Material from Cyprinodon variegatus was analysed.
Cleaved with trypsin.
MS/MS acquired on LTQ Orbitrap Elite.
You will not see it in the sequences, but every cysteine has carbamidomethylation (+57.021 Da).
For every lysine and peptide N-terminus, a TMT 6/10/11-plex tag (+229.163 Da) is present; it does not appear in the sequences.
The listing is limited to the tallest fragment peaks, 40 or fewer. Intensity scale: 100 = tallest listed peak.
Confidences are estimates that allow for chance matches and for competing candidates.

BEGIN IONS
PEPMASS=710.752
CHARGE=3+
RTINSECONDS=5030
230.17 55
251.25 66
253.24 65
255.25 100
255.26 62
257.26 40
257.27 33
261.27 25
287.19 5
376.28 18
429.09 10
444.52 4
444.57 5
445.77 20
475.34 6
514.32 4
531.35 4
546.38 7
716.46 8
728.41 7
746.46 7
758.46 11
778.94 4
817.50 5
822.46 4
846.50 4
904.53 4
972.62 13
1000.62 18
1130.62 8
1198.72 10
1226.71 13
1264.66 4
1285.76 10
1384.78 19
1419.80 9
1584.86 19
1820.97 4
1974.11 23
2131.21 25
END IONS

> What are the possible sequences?
GLNKEPESAAEAVK (very high)

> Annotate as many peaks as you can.
230.17: cleaved tag; 1584.86: b11; 1384.78: b9; 376.28: y1; 1000.62: b5; 1226.71: b7; 972.62: a5; 1198.72: a7; 1130.62: y9; 728.41: b10++; 746.46: y5; 546.38: y3; 475.34: y2; 817.50: y6; 287.19: b1; 514.32: b3; 904.53: y7

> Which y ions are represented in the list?
y1, y2, y3, y5, y6, y7 and y9.

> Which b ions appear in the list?
b1, b3, b5, b7, b9, b10 and b11.

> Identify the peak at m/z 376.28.
The peak at m/z 376.28 is the ion y1, which here means the last residue (K), charge 1+.

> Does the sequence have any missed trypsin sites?
Yes: after K4 (1 in all).